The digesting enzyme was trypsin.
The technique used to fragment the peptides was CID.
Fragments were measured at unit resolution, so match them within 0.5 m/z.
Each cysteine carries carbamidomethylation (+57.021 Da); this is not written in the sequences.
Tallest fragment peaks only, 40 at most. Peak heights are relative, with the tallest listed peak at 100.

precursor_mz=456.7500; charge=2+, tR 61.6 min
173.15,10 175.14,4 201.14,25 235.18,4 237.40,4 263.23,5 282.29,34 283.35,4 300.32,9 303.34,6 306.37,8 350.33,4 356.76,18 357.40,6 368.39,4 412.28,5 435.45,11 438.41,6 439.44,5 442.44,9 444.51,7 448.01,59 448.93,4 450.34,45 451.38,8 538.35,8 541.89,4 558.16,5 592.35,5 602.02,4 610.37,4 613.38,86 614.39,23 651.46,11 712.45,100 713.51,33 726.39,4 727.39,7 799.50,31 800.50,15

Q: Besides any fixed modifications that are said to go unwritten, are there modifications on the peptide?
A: None to report.

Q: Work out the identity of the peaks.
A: a2 = 173.15, y1 = 175.14, b2 = 201.14, b3-H2O = 282.29, b3 = 300.32, y2 = 303.34, y5 2+ = 356.76, p-H2O 2+ = 448.01, y3 = 450.34, y3 isotope = 451.38, b5-H2O = 592.35, b5 = 610.37, y4 = 613.38, y4 isotope = 614.39, y5 = 712.45, y5 isotope = 713.51, y6 = 799.50, y6 isotope = 800.50

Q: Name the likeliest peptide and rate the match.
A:
1. ISVYFQR	99%

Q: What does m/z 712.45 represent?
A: The peak at m/z 712.45 belongs to y5, i.e. the last 5 residues (VYFQR), charge 1+.